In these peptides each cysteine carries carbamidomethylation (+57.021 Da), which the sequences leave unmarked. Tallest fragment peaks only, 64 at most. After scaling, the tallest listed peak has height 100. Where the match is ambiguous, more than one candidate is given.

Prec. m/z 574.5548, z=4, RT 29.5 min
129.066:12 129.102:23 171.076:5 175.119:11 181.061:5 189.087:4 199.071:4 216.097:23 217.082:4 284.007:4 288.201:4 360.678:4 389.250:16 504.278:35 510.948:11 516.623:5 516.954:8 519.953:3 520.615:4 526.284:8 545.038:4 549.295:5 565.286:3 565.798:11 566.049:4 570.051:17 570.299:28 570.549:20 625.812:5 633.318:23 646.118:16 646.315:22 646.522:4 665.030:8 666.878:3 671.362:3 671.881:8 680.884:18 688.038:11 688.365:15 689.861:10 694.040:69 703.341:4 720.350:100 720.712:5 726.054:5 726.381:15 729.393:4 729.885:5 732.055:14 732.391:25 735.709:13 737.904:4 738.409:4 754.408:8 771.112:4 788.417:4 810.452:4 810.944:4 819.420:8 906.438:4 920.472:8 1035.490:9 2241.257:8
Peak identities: y(1) 175.12 | internal-DT-CO 189.09 | b(2)-NH3 199.07 | b(2) 216.10 | internal-DT 217.08 | y(2) 288.20 | y(6)²⁺ 360.68 | y(3) 389.25 | y(4) 504.28 | y(19)⁴⁺ 549.30 | prec-H2O⁴⁺ 570.05 | prec-NH3⁴⁺ 570.30 | prec-NH3⁴⁺ isotope 570.55 | y(11)²⁺ 625.81 | y(5) 633.32 | y(17)³⁺ 665.03 | b(12)²⁺ 688.37 | y(12)²⁺ 689.86 | y(18)³⁺ 694.04 | y(6) 720.35 | b(13)-H2O²⁺ 729.89 | y(19)³⁺ 732.06 | y(19)³⁺ isotope 732.39 | b(14)²⁺ 788.42 | y(14)²⁺ 810.45 | y(7) 819.42 | y(8) 920.47 | y(9) 1035.49
Proposed sequence: TNSMNKLKKSKDTVSEDTIR
ID confidence: 0.99
Mods: none | Chemical formula: C94H167N29O35S | Mass error: +0.0 ppm | Backbone bonds with an ion: 15 of 19 | Taxon: Homo sapiens | Neutral mass: 2294.190 Da | Order not shown by the fragments: M4-K6, L7-K8, S10-K11

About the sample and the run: The origin of the sample is Homo sapiens. Peptides were generated by digestion with trypsin. The fragments were produced by HCD.